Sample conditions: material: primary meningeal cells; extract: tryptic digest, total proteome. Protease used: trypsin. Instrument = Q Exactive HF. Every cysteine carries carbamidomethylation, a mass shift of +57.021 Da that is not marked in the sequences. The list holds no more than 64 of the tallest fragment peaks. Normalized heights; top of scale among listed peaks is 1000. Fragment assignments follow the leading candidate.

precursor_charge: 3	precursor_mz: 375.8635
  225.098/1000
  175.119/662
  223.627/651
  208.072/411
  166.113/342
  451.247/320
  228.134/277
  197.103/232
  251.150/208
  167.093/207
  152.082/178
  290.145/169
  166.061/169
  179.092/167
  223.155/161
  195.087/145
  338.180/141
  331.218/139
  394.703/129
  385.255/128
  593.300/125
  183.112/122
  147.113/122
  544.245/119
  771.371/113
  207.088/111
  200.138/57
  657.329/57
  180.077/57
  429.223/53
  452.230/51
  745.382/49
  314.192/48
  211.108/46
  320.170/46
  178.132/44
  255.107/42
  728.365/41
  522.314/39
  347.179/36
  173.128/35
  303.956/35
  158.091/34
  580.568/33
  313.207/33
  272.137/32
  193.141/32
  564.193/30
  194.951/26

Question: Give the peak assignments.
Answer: 175.12 y1 +R, 331.22 y2 +R, 166.11 y2++, 223.63 y3++ +D, 394.70 y6++ +NLD, 451.25 y7++ +L, 225.10 b2 +SH, 338.18 b3 +L, 452.23 b4 +N, 158.09 y1-NH3, 313.21 y2-H2O, 314.19 y2-NH3, 429.22 y3-NH3, 544.25 y4-NH3, 272.14 y4-H2O++, 657.33 y5-NH3, 771.37 y6-NH3, 207.09 b2-H2O, 320.17 b3-H2O, 197.10 a2, 200.14 internal-LN-CO, 223.16 internal-HL-CO, 228.13 internal-LN, 251.15 internal-HL

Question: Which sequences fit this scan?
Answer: SHLNLDDRR (almost certain, 99%)

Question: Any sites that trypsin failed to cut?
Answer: Count: 1. Location: after R8.

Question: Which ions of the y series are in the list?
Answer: y1, y2, y3, y6 and y7.